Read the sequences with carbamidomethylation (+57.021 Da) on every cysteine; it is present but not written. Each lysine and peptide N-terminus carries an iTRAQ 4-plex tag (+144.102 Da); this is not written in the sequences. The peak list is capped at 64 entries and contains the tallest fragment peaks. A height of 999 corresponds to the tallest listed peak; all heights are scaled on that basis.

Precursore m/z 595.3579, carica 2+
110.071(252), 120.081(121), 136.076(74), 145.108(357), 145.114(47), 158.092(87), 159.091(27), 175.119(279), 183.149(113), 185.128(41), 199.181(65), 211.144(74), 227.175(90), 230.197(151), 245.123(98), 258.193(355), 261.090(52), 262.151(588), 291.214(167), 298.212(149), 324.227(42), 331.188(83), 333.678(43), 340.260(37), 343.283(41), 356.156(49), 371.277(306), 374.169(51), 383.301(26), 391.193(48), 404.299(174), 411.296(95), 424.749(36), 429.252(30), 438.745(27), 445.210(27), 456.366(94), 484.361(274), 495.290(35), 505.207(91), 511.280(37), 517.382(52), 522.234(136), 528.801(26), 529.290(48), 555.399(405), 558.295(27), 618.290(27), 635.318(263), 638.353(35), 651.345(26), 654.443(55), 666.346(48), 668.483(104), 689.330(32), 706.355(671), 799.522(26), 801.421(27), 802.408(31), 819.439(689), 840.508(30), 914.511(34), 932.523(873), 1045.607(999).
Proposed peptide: LLLAIMESR (possible); alternatively LLLALMESR (possible)
Leucine and isoleucine cannot be told apart here.
Identified fragments (best match): [(145.108, "intact tag"), (158.092, "y1-NH3"), (175.119, "y1"), (185.128, "int LA"), (199.181, "int LL-CO"), (227.175, "int LL"), (230.197, "a1"), (245.123, "y2-NH3"), (258.193, "b1"), (261.090, "int ME"), (262.151, "y2"), (298.212, "int LLA"), (343.283, "a2"), (371.277, "b2"), (374.169, "y3-NH3"), (391.193, "y3"), (411.296, "int LLAI"), (429.252, "int LAIM"), (445.210, "int AIME"), (456.366, "a3"), (484.361, "b3"), (505.207, "y4-NH3"), (522.234, "y4"), (555.399, "b4"), (618.290, "y5-NH3"), (635.318, "y5"), (668.483, "b5"), (689.330, "y6-NH3"), (706.355, "y6"), (799.522, "b6"), (801.421, "y7-H2O"), (802.408, "y7-NH3"), (819.439, "y7"), (914.511, "y8-H2O"), (932.523, "y8")]

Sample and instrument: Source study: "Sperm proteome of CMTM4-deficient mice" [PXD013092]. Sampled organism(s): Mus musculus. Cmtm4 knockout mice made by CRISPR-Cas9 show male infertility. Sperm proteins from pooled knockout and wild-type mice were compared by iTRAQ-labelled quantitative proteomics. The sample: material: sperm; itraq mix: Cmtm4 knockout and wild type. The protease used was trypsin. The instrument used was Q Exactive.